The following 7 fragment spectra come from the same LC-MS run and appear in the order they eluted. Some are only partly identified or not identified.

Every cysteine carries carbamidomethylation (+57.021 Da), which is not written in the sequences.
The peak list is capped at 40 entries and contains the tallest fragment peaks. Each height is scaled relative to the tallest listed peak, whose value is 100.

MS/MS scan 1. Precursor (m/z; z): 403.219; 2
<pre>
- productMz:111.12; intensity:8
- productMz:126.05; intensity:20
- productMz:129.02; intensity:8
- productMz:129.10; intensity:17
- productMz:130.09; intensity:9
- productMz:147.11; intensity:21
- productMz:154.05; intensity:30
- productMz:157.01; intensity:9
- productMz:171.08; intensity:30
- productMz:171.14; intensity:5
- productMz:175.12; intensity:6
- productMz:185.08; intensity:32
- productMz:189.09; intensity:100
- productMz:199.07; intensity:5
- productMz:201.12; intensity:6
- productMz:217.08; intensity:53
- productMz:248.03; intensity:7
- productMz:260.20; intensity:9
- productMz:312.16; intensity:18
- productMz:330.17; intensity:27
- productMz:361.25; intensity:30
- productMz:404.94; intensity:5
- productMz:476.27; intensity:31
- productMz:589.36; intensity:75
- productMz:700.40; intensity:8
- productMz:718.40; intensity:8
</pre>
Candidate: SEIESLK (0.55); or SEIDTLK (0.20)
More than one sequence is compatible with the scan.
Peak identities (best match): 147.11 y1+, 260.20 y2+, 476.27 y4+, 589.36 y5+, 718.40 y6+, 217.08 b2+, 330.17 b3+, 129.10 y1-H2O+, 130.09 y1-NH3+, 199.07 b2-H2O+, 312.16 b3-H2O+, 189.09 a2+, 201.12 SL internal

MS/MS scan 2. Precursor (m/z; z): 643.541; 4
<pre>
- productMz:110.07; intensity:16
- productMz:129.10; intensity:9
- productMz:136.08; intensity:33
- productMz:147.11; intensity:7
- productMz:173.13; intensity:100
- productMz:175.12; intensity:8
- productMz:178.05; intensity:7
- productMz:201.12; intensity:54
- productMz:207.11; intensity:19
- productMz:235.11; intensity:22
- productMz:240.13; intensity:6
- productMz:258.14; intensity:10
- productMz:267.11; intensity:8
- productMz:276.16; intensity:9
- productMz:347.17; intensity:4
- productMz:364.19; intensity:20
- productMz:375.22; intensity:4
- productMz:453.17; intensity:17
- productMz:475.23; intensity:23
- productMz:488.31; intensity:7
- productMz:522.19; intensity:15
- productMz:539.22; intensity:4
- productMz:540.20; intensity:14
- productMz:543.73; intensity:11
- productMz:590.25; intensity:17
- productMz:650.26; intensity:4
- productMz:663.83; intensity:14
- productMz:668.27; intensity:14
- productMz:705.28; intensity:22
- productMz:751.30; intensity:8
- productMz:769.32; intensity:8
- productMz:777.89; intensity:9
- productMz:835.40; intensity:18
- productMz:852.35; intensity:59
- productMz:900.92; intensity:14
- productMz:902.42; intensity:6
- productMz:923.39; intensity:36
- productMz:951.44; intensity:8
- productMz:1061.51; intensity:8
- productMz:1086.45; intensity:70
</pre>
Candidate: HEDASQTMDLDHKEEAEDLVEK with an M+2 precursor (0.99)
Peak identities: 147.11 y1+, 276.16 y2+, 375.22 y3+, 488.31 y4+, 1061.51 y9+, 663.83 y11++, 777.89 y13++, 835.40 y14++, 900.92 y15++, 951.44 y16++, 267.11 b2+, 453.17 b4+, 540.20 b5+, 668.27 b6+, 769.32 b7+, 129.10 y1-H2O+, 258.14 y2-H2O+, 522.19 b5-H2O+, 650.26 b6-H2O+, 751.30 b7-H2O+, 110.07 Imm-H

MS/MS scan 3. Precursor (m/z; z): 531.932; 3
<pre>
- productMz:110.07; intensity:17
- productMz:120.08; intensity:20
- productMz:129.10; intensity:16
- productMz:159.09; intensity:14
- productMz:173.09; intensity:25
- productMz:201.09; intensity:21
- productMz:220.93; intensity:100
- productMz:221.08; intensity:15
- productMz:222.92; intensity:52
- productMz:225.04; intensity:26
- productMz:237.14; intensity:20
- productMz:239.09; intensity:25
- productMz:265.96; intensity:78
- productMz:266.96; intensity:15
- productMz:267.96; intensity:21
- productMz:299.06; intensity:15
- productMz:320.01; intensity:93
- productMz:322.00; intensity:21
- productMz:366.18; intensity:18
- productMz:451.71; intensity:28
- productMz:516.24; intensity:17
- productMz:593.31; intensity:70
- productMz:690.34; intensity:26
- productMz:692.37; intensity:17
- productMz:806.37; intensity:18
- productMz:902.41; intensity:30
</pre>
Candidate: VHEINVPDWGHYK (0.90)
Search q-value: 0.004
Peak identities: 690.34 y5+, 902.41 y7+, 451.71 y7++, 237.14 b2+, 366.18 b3+, 593.31 b5+, 692.37 b6+, 129.10 y1-H2O+, 110.07 Imm-H, 159.09 Imm-W

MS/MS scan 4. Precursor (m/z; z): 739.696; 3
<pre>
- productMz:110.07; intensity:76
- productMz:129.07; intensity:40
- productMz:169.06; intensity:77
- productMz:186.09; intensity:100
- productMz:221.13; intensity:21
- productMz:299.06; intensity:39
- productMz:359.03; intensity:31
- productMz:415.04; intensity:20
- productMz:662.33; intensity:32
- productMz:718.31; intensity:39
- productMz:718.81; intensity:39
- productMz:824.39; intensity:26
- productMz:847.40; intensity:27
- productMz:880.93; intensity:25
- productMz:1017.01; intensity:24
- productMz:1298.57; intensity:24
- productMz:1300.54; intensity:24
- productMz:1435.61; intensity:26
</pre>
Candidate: GQGTLLLVHGYCAGQNEFPR (0.90)
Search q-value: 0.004
Peak identities: 662.33 y5+, 847.40 y7+, 1298.57 y11+, 1435.61 y12+, 718.31 y12++, 824.39 y14++, 880.93 y15++, 186.09 b2+, 169.06 b2-NH3+, 129.07 AG internal, 110.07 Imm-H, 718.81 y12++ isotope

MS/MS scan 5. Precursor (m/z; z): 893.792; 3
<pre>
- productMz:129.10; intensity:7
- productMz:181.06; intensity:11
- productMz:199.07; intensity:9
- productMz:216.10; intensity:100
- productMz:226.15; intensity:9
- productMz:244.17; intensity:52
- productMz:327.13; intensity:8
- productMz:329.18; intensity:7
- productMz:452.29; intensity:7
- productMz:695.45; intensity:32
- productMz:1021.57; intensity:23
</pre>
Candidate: SQLSTIYEDSLKEYPNDPALAVPK with an M+1 precursor (0.60)
Peak identities: 244.17 y2+, 695.45 y7+, 1021.57 y10+, 216.10 b2+, 329.18 b3+, 129.10 y1-H2O+, 226.15 y2-H2O+, 199.07 b2-NH3+, 327.13 PND internal, 452.29 PALAV internal

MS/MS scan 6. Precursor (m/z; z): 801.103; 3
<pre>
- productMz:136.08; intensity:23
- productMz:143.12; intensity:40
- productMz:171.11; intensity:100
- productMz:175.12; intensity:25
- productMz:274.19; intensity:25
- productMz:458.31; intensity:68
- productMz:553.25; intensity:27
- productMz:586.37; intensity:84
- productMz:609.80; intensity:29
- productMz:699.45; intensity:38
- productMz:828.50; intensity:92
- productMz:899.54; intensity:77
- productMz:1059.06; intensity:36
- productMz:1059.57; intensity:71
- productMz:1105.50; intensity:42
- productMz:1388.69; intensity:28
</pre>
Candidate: AVLPFRPEEYADLAELQALVR with an M+1 precursor (0.99)
Peak identities: 175.12 y1+, 274.19 y2+, 458.31 y4+, 586.37 y5+, 699.45 y6+, 828.50 y7+, 899.54 y8+, 1059.06 y18++, 171.11 b2+, 1388.69 b12+, 143.12 a2+, 136.08 Imm-Y, 1059.57 y18++ isotope

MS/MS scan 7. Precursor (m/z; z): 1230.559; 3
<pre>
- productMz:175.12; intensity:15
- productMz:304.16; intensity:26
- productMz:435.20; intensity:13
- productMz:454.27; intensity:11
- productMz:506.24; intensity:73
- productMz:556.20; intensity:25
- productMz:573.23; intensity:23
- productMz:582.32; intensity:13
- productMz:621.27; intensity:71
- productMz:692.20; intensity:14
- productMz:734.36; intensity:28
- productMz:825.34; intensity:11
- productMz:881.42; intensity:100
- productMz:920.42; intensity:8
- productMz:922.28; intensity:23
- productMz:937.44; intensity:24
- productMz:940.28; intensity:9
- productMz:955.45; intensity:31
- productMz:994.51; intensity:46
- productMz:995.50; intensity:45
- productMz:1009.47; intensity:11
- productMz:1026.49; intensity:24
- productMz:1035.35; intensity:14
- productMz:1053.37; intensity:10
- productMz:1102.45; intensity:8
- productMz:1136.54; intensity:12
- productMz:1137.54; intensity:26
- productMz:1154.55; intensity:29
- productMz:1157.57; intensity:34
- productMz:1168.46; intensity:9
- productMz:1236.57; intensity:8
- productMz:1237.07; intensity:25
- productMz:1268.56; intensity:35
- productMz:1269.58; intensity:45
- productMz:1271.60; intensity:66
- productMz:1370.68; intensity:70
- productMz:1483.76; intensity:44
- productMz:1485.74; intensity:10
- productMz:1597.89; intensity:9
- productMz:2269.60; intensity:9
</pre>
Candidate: SGEANNPATLAQP[Oxidation]GDMCEMTLLLNYVFLDAMER with an M+2 precursor (0.55); or SGEANNPATLAQPGDMCEM[Oxidation]TLLLNYVFLDAMER with an M+2 precursor (0.20); or SGEANNPATLAQPGDM[Oxidation]CEMTLLLNYVFLDAMER with an M+2 precursor (0.15)
The fragments leave the site open.
Peak identities (best match): 175.12 y1+, 304.16 y2+, 435.20 y3+, 506.24 y4+, 621.27 y5+, 734.36 y6+, 881.42 y7+, 1370.68 y11+, 1483.76 y12+, 573.23 b6+, 955.45 b10+, 1026.49 b11+, 1154.55 b12+, 556.20 b6-NH3+, 825.34 b9-NH3+, 937.44 b10-H2O+, 1009.47 b11-NH3+, 1136.54 b12-H2O+, 454.27 PATLA internal, 582.32 PATLAQ internal, 1137.54 b12-H2O+ isotope

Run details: Virions purified by sucrose gradient, lysed in 0.5% SDS at 65°C, TCA precipitated, reduced with DTT, alkylated with iodoacetamide, trypsin digested; nanoLC-MS/MS on EASY-nLC 1200 with Q Exactive Plus, Mascot search. Sample conditions: organism: Medusavirus; material: purified virus particles; extract: whole virion proteins, tryptic digest; genome: AP018495. The digestion used trypsin. The mass spectrometer was Q Exactive Plus.